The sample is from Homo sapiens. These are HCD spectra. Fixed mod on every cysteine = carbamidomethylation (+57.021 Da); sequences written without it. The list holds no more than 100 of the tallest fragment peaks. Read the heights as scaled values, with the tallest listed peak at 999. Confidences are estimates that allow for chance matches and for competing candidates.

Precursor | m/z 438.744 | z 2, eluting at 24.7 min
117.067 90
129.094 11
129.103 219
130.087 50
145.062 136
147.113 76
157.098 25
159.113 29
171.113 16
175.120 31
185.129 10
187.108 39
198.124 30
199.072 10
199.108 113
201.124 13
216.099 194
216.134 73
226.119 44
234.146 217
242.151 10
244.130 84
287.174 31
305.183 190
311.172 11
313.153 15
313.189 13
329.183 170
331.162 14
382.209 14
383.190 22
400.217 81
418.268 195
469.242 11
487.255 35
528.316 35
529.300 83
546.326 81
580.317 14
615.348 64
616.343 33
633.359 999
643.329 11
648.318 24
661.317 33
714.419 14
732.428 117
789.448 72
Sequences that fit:
* SGVSQLASK, 0.99
Modifications: none | Formula: C36H65N11O14 | Monoisotopic mass: 875.4712 Da | Share of listed intensity explained: 87% | From protein: ADP-ribosylation factor GTPase-activating protein 1 (ARFGAP1, Q8N6T3) | Position in protein: 270-278 | Stretches of unproven order: none
Assignments:
147.113	y1
234.146	y2
305.183	y3
418.268	y4
546.326	y5
633.359	y6
732.428	y7
789.448	y8
145.062	b2
244.130	b3
331.162	b4
129.103	y1-H2O
130.087	y1-NH3
287.174	y3-H2O
201.124	y4-NH3++
528.316	y5-H2O
529.300	y5-NH3
615.348	y6-H2O
714.419	y7-H2O
226.119	b3-H2O
313.153	b4-H2O
117.067	a2
216.134	a3
157.098	internal GV
159.113	internal VS-CO
185.129	internal LA
187.108	internal VS
216.099	internal SQ
242.151	internal QL
311.172	internal SQL-H2O
313.189	internal QLA
329.183	internal SQL